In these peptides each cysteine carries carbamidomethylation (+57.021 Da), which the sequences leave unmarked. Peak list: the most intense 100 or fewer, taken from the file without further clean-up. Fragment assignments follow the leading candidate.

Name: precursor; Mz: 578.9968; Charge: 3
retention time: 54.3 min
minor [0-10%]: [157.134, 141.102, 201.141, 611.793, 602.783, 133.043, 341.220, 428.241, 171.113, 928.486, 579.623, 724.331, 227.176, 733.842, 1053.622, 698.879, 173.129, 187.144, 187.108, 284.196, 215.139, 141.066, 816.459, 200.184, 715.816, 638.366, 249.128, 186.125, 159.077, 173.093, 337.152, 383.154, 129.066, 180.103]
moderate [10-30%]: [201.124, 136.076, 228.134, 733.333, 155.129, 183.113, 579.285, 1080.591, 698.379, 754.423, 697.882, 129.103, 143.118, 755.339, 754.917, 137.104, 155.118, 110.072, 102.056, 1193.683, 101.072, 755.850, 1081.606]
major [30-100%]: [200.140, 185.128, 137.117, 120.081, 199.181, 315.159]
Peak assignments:
y1 155.129
y2 315.159
y3 428.241
y5 638.366
y8 1080.591
y12 2+ 697.882
y13 2+ 754.423
b2 228.134
b3 341.220
y1-H2O 137.117
a2 200.140
internal-ILG 284.196
imm. E 102.056
imm. F 120.081
imm. C(cam) 133.043
a2 M+1 201.141
y12 2+ M+1 698.379
y12 2+ M+2 698.879
First choice: NILGGTVFR[Label:13C(6)15N(4)]EPIICK[Label:13C(6)15N(2)]
Confidence: 75%
Runners-up: nothing close
Measured neutral mass: 1733.969 Da

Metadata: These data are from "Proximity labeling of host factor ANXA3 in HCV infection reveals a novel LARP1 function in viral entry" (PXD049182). Experimental condition: organism: Homo sapiens; hepatitis C virus; strain: Huh7.5; material: cell lysate streptavidin pull-down; extract: biotinylated proteins, streptavidin enrichment, in-gel trypsin digest. Digestion of the proteins employed trypsin. Fragmentation: HCD; instrument: Q Exactive.